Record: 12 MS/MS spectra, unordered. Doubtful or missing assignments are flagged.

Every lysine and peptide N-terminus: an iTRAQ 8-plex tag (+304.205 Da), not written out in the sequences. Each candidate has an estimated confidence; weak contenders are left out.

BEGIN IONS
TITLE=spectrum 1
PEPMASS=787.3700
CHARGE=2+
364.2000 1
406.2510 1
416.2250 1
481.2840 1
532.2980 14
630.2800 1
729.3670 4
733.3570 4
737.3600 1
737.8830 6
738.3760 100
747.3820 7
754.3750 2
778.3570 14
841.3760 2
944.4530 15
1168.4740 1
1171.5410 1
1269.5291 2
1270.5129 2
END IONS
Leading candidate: TGS[+79.9663]PNPYGGPSR
Est. probability: 0.65
Also possible: none in contention
Ion assignments: y4 = 416.2250 | b3-H3PO4 = 532.2980 | b3 = 630.2800 | y7 = 733.3570 | precursor-H3PO4^2 = 738.3760 | precursor-H2O^2 = 778.3570 | b5 = 841.3760 | y9 = 944.4530 | y11 = 1168.4740

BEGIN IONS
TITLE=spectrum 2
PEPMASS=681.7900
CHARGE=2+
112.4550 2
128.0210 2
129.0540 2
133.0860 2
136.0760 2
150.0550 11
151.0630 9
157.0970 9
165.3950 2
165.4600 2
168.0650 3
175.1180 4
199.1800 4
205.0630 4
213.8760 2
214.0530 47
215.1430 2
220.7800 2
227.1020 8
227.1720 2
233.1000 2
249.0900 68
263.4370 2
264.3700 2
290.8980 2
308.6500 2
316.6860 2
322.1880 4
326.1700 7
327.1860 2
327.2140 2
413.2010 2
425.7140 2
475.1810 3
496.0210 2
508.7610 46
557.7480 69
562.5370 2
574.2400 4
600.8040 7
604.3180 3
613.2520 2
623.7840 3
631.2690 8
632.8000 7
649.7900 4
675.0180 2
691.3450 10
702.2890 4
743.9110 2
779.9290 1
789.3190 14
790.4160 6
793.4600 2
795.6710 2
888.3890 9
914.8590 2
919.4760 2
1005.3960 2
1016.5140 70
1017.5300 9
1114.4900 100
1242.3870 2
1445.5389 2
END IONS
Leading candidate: none found

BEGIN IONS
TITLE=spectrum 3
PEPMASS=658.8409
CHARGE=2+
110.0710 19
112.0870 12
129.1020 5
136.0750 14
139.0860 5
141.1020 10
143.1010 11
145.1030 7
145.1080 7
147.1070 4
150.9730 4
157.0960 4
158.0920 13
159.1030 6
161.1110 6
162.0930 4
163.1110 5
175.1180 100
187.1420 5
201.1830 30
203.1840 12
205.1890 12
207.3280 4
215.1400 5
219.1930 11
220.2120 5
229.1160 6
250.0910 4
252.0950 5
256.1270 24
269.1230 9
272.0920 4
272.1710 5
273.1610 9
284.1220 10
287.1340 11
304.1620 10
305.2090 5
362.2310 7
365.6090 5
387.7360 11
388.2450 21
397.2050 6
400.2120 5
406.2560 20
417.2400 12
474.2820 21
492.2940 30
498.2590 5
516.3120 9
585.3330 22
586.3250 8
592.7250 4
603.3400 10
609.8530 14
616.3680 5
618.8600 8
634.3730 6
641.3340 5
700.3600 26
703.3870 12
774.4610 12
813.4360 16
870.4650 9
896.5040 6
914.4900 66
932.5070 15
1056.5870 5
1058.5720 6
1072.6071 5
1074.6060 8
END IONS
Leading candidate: TIDS[+79.9663]VLER
Est. probability: 0.98
Also possible: none in contention
Ion assignments: Imm-R-NH3 = 112.0870 | y1-NH3 = 158.0920 | y1 = 175.1180 | y2-NH3 = 287.1340 | y2 = 304.1620 | tag ion = 305.2090 | y3-NH3 = 400.2120 | b1 = 406.2560 | y3 = 417.2400 | y4 = 516.3120 | y5-H3PO4 = 585.3330 | precursor-H3PO4^2 = 609.8530 | b3-H2O = 616.3680 | b3 = 634.3730 | y6-H3PO4 = 700.3600 | b4-H3PO4 = 703.3870 | y7-H3PO4 = 813.4360

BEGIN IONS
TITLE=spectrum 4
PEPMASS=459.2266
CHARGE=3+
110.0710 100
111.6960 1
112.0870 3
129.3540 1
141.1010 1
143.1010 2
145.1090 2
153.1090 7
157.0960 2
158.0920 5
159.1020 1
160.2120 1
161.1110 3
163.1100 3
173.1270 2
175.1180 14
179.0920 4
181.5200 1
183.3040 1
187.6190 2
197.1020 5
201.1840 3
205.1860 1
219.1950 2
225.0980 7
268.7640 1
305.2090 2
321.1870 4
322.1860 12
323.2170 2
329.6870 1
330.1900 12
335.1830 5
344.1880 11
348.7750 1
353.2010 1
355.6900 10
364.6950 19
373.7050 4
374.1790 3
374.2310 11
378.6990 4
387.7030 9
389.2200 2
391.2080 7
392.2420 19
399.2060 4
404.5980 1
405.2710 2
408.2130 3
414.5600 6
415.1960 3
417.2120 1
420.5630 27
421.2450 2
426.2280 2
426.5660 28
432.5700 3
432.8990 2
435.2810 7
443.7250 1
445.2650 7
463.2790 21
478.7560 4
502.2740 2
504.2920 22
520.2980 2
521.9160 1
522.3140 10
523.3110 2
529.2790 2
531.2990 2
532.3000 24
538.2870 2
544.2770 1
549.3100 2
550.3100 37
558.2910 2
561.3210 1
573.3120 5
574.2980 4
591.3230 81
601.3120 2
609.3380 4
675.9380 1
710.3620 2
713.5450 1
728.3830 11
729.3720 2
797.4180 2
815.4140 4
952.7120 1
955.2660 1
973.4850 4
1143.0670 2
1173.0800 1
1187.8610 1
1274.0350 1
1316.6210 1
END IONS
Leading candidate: SASHSIS[+79.9663]FR
Est. probability: 0.98
Also possible: none in contention
Ion assignments: Imm-H = 110.0710 | Imm-R-NH3 = 112.0870 | y1-NH3 = 158.0920 | y1 = 175.1180 | SH-CO internal = 197.1020 | SH internal = 225.0980 | tag ion = 305.2090 | y2 = 322.1860 | b4-H2O^2 = 335.1830 | b4^2 = 344.1880 | y6-H3PO4^2 = 364.6950 | b5-H2O^2 = 378.6990 | b5^2 = 387.7030 | y3-H3PO4 = 391.2080 | b1 = 392.2420 | y7-H3PO4^2 = 408.2130 | precursor-H3PO4^3 = 426.5660 | a2 = 435.2810 | y8-H3PO4^2 = 443.7250 | b2-H2O = 445.2650 | b2 = 463.2790 | b7-H3PO4^2 = 478.7560 | y4-H3PO4 = 504.2920 | a3 = 522.3140 | b3-H2O = 532.3000 | b3 = 550.3100 | y5-H3PO4 = 591.3230 | y6-H3PO4 = 728.3830 | y7-H3PO4 = 815.4140

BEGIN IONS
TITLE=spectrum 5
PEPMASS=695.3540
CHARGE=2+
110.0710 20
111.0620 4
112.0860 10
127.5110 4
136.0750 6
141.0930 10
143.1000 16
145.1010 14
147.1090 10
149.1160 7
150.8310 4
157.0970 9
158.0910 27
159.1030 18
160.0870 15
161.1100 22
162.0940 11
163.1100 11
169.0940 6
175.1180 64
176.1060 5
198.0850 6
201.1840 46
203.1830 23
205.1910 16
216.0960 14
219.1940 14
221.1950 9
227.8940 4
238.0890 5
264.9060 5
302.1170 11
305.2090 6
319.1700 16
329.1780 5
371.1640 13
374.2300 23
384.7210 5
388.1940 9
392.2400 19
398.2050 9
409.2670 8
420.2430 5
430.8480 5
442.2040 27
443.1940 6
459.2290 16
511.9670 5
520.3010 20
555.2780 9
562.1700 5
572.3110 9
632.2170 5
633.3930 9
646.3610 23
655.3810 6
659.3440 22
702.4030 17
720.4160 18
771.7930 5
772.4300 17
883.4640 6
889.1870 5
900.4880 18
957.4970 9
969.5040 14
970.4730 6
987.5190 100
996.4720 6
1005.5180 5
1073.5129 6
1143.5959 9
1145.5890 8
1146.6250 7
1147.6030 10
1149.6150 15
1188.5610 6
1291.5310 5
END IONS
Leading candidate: SQLSLAS[+79.9663]GSR
Est. probability: 0.85
Also possible: SQLSLASGS[+79.9663]R, probability 0.10
Ion assignments, taking the likeliest candidate: Imm-R-NH3 = 112.0860 | y1-NH3 = 158.0910 | y1 = 175.1180 | tag ion = 305.2090 | y3 = 319.1700 | QLS internal = 329.1780 | y4-H3PO4 = 388.1940 | b1 = 392.2400 | y5-H3PO4 = 459.2290 | b2 = 520.3010 | y6-H3PO4 = 572.3110 | precursor-H3PO4^2 = 646.3610 | y7-H3PO4 = 659.3440 | b4-H2O = 702.4030 | b4 = 720.4160 | y8-H3PO4 = 772.4300 | y9-H3PO4 = 900.4880

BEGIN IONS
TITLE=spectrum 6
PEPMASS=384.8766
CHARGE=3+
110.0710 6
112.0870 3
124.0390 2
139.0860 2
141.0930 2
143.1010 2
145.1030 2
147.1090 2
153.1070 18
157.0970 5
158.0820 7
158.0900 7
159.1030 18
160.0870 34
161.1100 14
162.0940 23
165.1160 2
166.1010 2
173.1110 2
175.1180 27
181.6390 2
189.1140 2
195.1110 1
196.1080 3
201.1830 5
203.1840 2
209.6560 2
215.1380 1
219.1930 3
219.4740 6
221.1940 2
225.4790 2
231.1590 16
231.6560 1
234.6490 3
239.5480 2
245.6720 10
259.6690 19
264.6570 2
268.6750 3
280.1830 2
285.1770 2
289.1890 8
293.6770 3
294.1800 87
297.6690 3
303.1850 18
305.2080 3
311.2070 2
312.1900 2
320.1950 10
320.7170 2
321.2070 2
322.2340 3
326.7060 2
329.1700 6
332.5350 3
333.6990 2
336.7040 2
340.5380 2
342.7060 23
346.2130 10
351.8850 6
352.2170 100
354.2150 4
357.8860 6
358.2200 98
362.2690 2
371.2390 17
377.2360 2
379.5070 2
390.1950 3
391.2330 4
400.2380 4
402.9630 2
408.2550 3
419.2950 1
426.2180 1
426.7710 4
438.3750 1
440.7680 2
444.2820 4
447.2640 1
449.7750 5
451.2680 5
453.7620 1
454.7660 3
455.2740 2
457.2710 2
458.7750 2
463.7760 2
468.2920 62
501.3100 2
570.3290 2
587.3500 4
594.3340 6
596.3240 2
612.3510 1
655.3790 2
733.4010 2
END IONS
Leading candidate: RGS[+79.9663]PPVR
Est. probability: 0.95
Also possible: none in contention
Ion assignments: Imm-R-NH3 = 112.0870 | y1-NH3 = 158.0900 | y1 = 175.1180 | PP internal = 195.1110 | b1^2 = 231.1590 | y4^2 = 234.6490 | b2^2 = 259.6690 | b3-H3PO4^2 = 294.1800 | y6-H3PO4^2 = 297.6690 | b4-H3PO4^2 = 342.7060 | precursor-H3PO4^3 = 352.2170 | y3-NH3 = 354.2150 | y3 = 371.2390 | b5-H3PO4^2 = 391.2330 | b6-H3PO4^2 = 440.7680 | y4-NH3 = 451.2680 | y4 = 468.2920 | b2-NH3 = 501.3100 | b3-H3PO4 = 587.3500 | y6-H3PO4 = 594.3340

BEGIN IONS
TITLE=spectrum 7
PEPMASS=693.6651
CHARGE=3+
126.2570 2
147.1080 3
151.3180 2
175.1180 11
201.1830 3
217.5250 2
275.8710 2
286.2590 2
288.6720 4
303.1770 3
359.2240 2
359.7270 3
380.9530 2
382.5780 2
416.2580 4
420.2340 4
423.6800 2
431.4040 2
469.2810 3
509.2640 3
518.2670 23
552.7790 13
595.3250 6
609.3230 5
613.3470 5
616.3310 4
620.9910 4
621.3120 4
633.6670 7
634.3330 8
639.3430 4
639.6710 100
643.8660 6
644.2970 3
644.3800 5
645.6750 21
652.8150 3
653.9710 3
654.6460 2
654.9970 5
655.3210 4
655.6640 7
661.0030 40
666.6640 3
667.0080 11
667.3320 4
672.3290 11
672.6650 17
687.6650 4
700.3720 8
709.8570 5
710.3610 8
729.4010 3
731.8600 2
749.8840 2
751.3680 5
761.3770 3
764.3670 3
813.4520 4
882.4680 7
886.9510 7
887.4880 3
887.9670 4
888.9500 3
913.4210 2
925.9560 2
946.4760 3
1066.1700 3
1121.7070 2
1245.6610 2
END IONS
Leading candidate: DRGLSSDS[+79.9663]LSNM[+15.9949]IQR
Est. probability: 0.85
Also possible: DRGLSS[+79.9663]DSLSNM[+15.9949]IQR, probability 0.05
Ion assignments, taking the likeliest candidate: y1 = 175.1180 | b2^2 = 288.6720 | y2 = 303.1770 | y3 = 416.2580 | b1 = 420.2340 | b7-H2O^2 = 509.2640 | b7^2 = 518.2670 | b8-H3PO4^2 = 552.7790 | b9-H3PO4^2 = 609.3230 | b3-NH3 = 616.3310 | precursor-H3PO4^3 = 661.0030 | precursor-CH4SO^3 = 672.3290 | precursor-CH4SO^3 M+1 = 672.6650 | precursor-H2O^3 = 687.6650 | y6-CH4SO = 700.3720 | b11-H3PO4^2 = 709.8570 | b11-H3PO4^2 M+1 = 710.3610 | y6 = 764.3670 | y7-CH4SO = 813.4520 | y8-H3PO4 = 946.4760

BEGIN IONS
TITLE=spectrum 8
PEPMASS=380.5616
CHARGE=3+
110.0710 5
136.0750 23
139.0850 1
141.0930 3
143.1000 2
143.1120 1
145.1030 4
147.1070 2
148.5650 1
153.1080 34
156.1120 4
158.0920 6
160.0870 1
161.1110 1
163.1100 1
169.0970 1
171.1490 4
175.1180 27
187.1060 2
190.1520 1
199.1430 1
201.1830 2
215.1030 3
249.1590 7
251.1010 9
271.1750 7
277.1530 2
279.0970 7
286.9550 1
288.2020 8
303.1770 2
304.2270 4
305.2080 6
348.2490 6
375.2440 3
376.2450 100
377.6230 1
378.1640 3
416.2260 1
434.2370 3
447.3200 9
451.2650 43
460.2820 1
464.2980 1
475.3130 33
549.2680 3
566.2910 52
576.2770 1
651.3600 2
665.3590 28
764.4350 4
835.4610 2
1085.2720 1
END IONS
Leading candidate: AVVDYIR
Est. probability: 0.95
Also possible: none in contention
Ion assignments: Imm-Y = 136.0750 | y1-NH3 = 158.0920 | VV-CO internal = 171.1490 | y1 = 175.1180 | VD-CO internal = 187.1060 | VV internal = 199.1430 | VD internal = 215.1030 | YI-CO internal = 249.1590 | DY-CO internal = 251.1010 | y2-NH3 = 271.1750 | YI internal = 277.1530 | DY internal = 279.0970 | y2 = 288.2020 | b1 = 376.2450 | VDY internal = 378.1640 | y3-NH3 = 434.2370 | a2 = 447.3200 | y3 = 451.2650 | b2 = 475.3130 | y4-NH3 = 549.2680 | y4 = 566.2910 | y5 = 665.3590

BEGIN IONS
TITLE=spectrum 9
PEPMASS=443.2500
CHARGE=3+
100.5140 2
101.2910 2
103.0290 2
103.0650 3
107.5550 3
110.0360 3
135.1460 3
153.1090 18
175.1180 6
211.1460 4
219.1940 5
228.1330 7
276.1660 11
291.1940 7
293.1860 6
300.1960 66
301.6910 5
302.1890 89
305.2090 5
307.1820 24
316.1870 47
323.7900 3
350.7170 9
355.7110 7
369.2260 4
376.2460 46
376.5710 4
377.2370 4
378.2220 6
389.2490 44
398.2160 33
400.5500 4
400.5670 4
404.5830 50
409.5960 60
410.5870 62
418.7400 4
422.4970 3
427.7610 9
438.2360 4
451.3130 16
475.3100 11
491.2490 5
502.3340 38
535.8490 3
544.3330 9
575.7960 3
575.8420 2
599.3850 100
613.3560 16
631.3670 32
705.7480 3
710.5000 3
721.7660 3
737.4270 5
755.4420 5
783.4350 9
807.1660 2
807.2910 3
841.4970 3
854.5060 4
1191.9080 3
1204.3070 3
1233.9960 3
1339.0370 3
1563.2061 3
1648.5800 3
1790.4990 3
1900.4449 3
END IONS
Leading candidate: RS[+79.9663]PTLITR
Est. probability: 0.40
Also possible: RSPT[+79.9663]LITR, probability 0.05
Ion assignments, taking the likeliest candidate: y1 = 175.1180 | y2 = 276.1660 | y5-H2O^2 = 293.1860 | y5^2 = 302.1890 | tag ion = 305.2090 | y6^2 = 350.7170 | y3 = 389.2490 | precursor-H3PO4^3 = 410.5870 | y4 = 502.3340

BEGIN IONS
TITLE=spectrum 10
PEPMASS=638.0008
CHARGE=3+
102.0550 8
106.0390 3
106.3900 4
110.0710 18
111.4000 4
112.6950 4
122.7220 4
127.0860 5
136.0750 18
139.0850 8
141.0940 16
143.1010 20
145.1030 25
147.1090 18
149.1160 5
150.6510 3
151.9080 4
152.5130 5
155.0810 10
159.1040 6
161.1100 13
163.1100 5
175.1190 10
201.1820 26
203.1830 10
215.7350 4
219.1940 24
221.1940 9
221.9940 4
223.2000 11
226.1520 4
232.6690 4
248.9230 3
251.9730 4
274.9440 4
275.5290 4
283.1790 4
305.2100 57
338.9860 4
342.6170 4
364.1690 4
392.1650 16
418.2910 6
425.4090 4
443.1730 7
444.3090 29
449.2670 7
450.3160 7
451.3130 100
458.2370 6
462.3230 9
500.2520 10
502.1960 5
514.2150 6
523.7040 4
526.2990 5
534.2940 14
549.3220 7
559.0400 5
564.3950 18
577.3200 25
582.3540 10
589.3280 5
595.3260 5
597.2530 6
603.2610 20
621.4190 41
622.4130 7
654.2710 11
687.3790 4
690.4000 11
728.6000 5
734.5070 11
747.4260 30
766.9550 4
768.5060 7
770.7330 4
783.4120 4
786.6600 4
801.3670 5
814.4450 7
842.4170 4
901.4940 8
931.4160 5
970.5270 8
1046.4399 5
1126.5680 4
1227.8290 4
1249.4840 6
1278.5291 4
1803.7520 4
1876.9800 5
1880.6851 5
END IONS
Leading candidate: SGQLGPGVS[+79.9663]YMK
Est. probability: 0.95
Also possible: none in contention
Ion assignments: Imm-Y = 136.0750 | tag ion = 305.2100 | b2 = 449.2670 | y1 = 451.3130 | y7-H3PO4^2 = 534.2940 | a3 = 549.3220 | b3 = 577.3200 | y2 = 582.3540 | b4 = 690.4000 | b5 = 747.4260 | y4-H3PO4 = 814.4450 | b7 = 901.4940 | y6-H3PO4 = 970.5270

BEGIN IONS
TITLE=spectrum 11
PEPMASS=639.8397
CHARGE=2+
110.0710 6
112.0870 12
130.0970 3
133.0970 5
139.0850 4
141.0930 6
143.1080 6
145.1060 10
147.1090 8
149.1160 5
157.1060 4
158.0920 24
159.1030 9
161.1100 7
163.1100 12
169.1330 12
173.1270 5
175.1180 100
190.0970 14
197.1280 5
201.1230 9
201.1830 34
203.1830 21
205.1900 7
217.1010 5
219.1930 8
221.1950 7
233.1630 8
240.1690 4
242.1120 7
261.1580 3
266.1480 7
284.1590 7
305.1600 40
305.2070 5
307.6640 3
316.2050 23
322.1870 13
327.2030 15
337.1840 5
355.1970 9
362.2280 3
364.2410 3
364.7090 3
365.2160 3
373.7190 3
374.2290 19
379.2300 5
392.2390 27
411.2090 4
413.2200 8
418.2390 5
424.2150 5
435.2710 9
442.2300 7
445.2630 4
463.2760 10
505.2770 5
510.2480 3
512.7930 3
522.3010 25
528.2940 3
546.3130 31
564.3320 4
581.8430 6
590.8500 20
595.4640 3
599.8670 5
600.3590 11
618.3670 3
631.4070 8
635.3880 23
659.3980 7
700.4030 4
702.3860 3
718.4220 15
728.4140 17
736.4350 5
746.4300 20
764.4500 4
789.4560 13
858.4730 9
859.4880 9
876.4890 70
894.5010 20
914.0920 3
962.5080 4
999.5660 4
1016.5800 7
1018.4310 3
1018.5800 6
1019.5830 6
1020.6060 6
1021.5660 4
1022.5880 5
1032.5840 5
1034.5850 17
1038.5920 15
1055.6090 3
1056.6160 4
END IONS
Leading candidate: SAT[+79.9663]ISLFR
Est. probability: 0.95
Also possible: none in contention
Ion assignments: Imm-R-NH3 = 112.0870 | y1-H2O = 157.1060 | y1-NH3 = 158.0920 | y1 = 175.1180 | y2-NH3 = 305.1600 | y2 = 322.1870 | b1 = 392.2390 | y3-NH3 = 418.2390 | y3 = 435.2710 | b2-H2O = 445.2630 | b2 = 463.2760 | y4-NH3 = 505.2770 | y4 = 522.3010 | b3-H3PO4 = 546.3130 | precursor-H3PO4^2 = 590.8500 | y5-NH3 = 618.3670 | y5 = 635.3880 | b4-H3PO4 = 659.3980 | y6-H3PO4 = 718.4220 | b5-H3PO4 = 746.4300 | y7-H3PO4 = 789.4560

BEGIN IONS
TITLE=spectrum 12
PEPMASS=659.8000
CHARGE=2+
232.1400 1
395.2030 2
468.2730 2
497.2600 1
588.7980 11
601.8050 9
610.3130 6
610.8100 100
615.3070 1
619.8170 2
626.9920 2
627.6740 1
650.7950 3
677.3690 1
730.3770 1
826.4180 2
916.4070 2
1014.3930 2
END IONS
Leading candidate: YS[+79.9663]TTSYGR
Est. probability: 0.15
Also possible: YSTTS[+79.9663]YGR, probability 0.10; YST[+79.9663]TSYGR, probability 0.05
Ion assignments, taking the likeliest candidate: y2 = 232.1400 | y3 = 395.2030 | b1 = 468.2730 | precursor-H3PO4^2 = 610.8100 | precursor-H2O^2 = 650.7950 | b5-H3PO4 = 826.4180

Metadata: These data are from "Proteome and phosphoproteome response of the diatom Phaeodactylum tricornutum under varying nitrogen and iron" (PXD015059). Sample source (organism): Phaeodactylum tricornutum. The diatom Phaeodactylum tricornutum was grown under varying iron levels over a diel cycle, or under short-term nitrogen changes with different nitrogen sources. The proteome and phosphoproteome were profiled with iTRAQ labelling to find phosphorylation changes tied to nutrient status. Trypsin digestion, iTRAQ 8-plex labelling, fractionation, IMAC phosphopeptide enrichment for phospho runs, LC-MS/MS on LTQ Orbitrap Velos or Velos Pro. Enzyme used for proteolysis: trypsin. Measurements were performed with LTQ Orbitrap Velos as the instrument.